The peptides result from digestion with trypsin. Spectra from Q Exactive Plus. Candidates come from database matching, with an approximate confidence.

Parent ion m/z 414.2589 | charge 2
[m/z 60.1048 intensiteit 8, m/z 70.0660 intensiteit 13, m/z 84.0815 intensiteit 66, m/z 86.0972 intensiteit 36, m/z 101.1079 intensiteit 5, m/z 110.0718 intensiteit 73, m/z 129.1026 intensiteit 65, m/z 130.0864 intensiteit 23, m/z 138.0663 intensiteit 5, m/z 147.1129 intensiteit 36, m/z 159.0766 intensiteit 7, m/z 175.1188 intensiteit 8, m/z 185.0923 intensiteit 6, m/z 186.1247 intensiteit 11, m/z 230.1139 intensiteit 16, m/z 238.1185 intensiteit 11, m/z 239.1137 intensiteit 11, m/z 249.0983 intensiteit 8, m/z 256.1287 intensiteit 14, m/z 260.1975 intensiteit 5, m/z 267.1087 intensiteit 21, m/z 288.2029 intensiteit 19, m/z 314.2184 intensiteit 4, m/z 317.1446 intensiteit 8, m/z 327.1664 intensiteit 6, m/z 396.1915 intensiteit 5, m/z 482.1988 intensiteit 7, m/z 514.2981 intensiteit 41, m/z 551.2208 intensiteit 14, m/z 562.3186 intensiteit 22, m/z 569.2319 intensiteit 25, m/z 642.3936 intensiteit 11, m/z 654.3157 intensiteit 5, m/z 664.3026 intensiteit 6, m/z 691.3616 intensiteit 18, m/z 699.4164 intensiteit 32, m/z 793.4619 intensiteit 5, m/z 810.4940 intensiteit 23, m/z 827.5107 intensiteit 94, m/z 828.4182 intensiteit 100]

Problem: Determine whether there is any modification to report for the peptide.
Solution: No modification to report.

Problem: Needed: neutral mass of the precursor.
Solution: 826.503 Da. Working: subtract the proton mass 1.00728 from the m/z, then multiply by 2.

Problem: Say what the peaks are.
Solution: {"175.1188": "y1", "288.2029": "y2", "514.2981": "y4", "642.3936": "y5", "699.4164": "y6", "186.1247": "b2", "314.2184": "b3", "101.1079": "a1", "827.5107": "prec", "70.0660": "immonium P", "84.0815": "immonium K-NH3", "86.0972": "immonium L/I"}

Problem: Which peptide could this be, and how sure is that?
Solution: KGKPELR
Assignment confidence: 98%

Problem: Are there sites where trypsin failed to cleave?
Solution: The count is 1, after K1.